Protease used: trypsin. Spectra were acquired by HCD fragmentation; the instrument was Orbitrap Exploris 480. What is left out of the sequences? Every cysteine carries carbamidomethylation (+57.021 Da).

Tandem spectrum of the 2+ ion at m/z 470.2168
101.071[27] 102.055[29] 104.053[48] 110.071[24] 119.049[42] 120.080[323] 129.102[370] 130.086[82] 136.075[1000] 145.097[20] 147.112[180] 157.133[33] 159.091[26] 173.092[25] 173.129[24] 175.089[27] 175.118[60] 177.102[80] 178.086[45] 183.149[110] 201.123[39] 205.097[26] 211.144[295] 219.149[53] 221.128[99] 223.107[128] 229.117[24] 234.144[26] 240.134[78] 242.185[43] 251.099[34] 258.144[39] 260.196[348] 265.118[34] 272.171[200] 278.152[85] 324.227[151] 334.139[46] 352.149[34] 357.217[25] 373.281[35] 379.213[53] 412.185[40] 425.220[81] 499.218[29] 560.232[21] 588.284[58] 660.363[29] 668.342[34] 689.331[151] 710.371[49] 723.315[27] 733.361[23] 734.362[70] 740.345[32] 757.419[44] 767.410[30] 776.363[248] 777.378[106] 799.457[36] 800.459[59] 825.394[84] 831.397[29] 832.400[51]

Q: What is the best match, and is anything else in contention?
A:
1) YSTYFMK - confident, 99%

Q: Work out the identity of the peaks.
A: 147.112 [y1] | 278.152 [y2] | 425.220 [y3] | 588.284 [y4] | 689.331 [y5] | 776.363 [y6] | 251.099 [b2] | 352.149 [b3] | 129.102 [y1-H2O] | 130.086 [y1-NH3] | 334.139 [b3-H2O] | 223.107 [a2] | 265.118 [int(TY)] | 412.185 [int(TYF)] | 499.218 [int(STYF)] | 104.053 [immonium M] | 120.080 [immonium F] | 136.075 [immonium Y]

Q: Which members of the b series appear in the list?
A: b2 and b3.